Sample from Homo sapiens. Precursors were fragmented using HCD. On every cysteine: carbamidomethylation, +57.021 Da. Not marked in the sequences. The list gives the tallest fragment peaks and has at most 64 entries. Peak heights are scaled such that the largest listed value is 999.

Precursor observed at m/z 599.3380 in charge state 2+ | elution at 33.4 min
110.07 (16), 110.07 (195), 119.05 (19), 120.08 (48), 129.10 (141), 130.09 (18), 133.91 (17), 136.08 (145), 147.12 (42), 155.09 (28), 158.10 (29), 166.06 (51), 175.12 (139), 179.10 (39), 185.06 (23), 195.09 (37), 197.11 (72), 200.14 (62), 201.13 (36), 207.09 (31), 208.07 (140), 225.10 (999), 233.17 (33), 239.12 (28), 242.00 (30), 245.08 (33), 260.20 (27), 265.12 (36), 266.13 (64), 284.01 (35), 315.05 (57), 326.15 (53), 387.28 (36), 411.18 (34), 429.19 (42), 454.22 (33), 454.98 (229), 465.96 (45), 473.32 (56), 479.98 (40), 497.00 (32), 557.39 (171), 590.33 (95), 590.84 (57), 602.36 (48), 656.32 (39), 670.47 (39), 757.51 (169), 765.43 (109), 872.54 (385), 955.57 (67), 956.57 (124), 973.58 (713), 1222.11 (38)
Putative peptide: SHTDSIGLVLR, 99%
Calculated monoisotopic mass: 1196.6513 Da
Precursor mass error: +8.4 ppm
Intensity explained: 61%
Bond coverage: 7 of 10
From protein: Ubiquitin carboxyl-terminal hydrolase 11 (USP11, P51784)
Measured neutral mass: 1196.661 Da
Residues whose order the peaks leave open: S1-H2, G7-L8, V9-L10
Peak labels:
- 225.10: b2
- 973.58: y9
- 872.54: y8
- 110.07: Imm-H
- 557.39: y5
- 757.51: y7
- 175.12: y1
- 590.33: precursor-H2O 2+
- 197.11: a2
- 955.57: y9-H2O
- 326.15: b3
- 670.47: y6
- 201.13: int SI
- 387.28: y3
- 207.09: b2-H2O
- 158.10: y1-NH3
- 239.12: int HT